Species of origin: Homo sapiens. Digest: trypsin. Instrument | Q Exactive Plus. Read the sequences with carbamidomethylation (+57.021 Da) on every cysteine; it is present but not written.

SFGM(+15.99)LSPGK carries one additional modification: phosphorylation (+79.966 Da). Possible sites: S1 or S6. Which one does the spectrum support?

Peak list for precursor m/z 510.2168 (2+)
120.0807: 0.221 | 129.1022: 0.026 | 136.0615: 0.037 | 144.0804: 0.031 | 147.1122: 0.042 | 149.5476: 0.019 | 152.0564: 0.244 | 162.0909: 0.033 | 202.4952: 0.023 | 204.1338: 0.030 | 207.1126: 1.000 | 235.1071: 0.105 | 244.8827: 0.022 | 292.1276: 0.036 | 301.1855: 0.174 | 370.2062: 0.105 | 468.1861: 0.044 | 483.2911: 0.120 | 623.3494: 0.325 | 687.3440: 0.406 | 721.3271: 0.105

The signal assigned to b2 at 235.1071, b3 at 292.1276 and y4 at 468.1861 is compatible with S6 and not with S1. The site is S6, and the peptide is written SFGM(+15.99)LS(+79.97)PGK.

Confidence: 0.99
Fragment matches: 207.1126 is a2, 687.3440 is y7-H3PO4, 120.0807 is F immonium, 301.1855 is y3, 483.2911 is y5-H3PO4, 721.3271 is y7-CH4SO, 370.2062 is y4-H3PO4, 235.1071 is b2, 468.1861 is y4, 147.1122 is y1, 292.1276 is b3, 204.1338 is y2, 129.1022 is y1-H2O